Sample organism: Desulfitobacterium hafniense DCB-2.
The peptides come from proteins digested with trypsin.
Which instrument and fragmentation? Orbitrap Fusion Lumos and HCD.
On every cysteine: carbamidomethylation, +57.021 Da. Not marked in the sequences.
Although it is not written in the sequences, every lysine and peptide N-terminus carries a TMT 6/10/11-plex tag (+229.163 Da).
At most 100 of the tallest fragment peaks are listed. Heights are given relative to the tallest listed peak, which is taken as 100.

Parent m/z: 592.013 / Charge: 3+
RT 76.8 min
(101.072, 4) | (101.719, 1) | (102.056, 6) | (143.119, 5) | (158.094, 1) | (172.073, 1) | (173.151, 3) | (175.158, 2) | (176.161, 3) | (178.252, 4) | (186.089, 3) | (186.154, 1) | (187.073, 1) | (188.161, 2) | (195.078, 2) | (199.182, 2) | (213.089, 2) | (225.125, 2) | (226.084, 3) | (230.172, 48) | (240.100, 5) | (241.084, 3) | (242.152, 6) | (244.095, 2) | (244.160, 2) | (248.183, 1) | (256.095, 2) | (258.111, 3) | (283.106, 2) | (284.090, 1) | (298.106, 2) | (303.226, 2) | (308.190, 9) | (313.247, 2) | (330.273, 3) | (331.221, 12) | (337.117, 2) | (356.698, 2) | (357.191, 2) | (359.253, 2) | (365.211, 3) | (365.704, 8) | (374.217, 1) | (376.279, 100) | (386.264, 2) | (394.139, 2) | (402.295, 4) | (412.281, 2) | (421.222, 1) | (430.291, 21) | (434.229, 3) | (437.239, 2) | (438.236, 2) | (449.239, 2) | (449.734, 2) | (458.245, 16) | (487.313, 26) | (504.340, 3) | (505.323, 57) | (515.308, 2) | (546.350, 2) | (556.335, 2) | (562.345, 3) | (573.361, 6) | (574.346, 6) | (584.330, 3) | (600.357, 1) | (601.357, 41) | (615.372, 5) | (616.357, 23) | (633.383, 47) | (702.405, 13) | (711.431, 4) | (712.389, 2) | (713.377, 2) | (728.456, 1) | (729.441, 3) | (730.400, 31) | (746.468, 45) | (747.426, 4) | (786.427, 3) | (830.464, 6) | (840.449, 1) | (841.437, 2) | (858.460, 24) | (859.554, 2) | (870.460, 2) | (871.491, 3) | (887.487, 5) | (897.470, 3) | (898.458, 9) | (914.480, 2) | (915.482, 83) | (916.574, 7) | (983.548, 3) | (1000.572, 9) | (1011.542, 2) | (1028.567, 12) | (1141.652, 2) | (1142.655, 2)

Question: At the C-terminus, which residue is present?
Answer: K (lysine).

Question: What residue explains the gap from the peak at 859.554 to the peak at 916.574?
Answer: gap=57.020; residue=glycine (G); residue mass=57.021

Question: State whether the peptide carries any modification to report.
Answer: Modifications to report: none.

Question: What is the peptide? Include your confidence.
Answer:
1. TVGNEQGILQEK: 0.99

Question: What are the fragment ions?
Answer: 101.072 is Imm-Q; 102.056 is Imm-E; 158.094 is internal QG-CO; 172.073 is internal GN; 186.089 is internal QG; 226.084 is internal NE-H2O; 230.172 is tag ion; 240.100 is internal EQ-H2O; 242.152 is internal LQ; 244.095 is internal NE; 244.160 is y2-H2O(2+); 258.111 is internal EQ; 303.226 is a1; 308.190 is y3-H2O(2+); 331.221 is b1; 359.253 is y1-NH3; 376.279 is y1; 402.295 is a2; 412.281 is b2-H2O; 430.291 is b2; 487.313 is b3; 505.323 is y2; 573.361 is a4; 584.330 is b4-NH3; 601.357 is b4; 615.372 is y3-H2O; 616.357 is y3-NH3; 633.383 is y3; 702.405 is a5; 712.389 is b5-H2O; 713.377 is b5-NH3; 728.456 is y4-H2O; 729.441 is y4-NH3; 730.400 is b5; 746.468 is y4; 830.464 is a6; 840.449 is b6-H2O; 841.437 is b6-NH3; 858.460 is b6; 859.554 is y5; 887.487 is a7; 897.470 is b7-H2O; 898.458 is b7-NH3; 915.482 is b7; 916.574 is y6; 1000.572 is a8; 1011.542 is b8-NH3; 1028.567 is b8; 1141.652 is b9; 1142.655 is b9 13C

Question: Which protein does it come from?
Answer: AAA ATPase (Dhaf_2042, B8FRU1), residues 85 to 96.